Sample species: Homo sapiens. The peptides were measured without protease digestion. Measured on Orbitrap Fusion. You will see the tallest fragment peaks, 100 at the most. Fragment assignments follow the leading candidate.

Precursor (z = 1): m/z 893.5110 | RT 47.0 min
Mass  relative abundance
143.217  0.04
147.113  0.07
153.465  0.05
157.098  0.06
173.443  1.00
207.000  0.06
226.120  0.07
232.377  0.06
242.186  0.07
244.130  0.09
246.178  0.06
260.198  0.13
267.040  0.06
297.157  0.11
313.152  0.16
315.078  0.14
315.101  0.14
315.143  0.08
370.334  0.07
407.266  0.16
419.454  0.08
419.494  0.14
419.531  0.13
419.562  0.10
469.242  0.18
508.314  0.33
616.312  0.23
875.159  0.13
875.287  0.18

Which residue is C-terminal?
K = lysine.

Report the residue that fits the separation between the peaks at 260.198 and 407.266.
It works out to 147.068, which fits phenylalanine (F) (residue mass 147.068).

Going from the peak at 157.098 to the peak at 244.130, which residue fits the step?
With a residue mass of 87.032, serine (S) matches the gap of 87.032.

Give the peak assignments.
ion	m/z
y4	508.31
b7-H2O	616.31
b6-H2O	469.24
y3	407.27
y2	260.20
b4-H2O	297.16
b3	244.13
y2-H2O	242.19
y1	147.11
b2	157.10

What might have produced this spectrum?
GVSAATFLK (prob. 99%)